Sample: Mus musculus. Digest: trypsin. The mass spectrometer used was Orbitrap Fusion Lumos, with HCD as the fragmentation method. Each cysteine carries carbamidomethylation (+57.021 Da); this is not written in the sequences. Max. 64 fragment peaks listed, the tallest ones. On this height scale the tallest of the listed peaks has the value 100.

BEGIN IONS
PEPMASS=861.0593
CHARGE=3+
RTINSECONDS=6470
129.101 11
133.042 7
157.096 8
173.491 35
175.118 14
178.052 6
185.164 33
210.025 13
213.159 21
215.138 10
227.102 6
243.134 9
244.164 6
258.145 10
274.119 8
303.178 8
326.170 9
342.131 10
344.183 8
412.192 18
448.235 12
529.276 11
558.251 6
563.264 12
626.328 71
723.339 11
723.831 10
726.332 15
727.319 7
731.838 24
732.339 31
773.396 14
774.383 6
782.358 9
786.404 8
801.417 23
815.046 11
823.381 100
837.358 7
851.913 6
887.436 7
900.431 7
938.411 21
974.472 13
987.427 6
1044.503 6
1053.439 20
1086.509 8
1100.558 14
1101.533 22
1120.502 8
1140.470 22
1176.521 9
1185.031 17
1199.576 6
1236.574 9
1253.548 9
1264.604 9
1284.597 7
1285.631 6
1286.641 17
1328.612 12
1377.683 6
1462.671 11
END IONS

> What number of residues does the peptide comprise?
22 residues in total.

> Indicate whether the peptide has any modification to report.
The answer is no.

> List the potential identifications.
VLEDEEGAKDIELSDDPYDCIR [very strong]

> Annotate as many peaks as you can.
* 175.118 = y1
* 448.235 = y3
* 563.264 = y4
* 726.332 = y5
* 823.381 = y6
* 412.192 = y6++
* 938.411 = y7
* 1053.439 = y8
* 1140.470 = y9
* 1253.548 = y10
* 1120.502 = y19++
* 1185.031 = y20++
* 213.159 = b2
* 1086.509 = b10
* 1199.576 = b11
* 1328.612 = b12
* 1176.521 = y20-NH3++
* 185.164 = a2
* 133.042 = imm(C(cam))
Probably mixed in: GVTPEDFSNFPPEQR (2+), giving b2 157.096, b3 258.145, y2 303.178, y4 529.276, y5 626.328, y6 773.396, y7 887.436, y8 974.472, y10 1236.574, y12 1462.671